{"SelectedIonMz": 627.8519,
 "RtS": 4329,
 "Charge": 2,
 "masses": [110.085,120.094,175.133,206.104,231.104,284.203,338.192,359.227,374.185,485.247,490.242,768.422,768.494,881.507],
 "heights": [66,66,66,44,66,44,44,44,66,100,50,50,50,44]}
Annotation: 338.192 [y(2)], 485.247 [y(3)], 768.422 [y(6)], 881.507 [y(7)], 374.185 [b(3)]
What it could be:
- [-17.0265]-QYVLGILFYR, strong
Modifications: cyclisation to pyroglutamate on the N-terminus
Elemental formula: C63H91N13O14
Precursor error: +6.7 ppm
Share of listed intensity explained: 38%
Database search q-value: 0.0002
Residues whose order the peaks leave open: Q1-V3, G5-L7, Y9-R10

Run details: The sample: organism: Helicobacter pylori. enzyme=trypsin.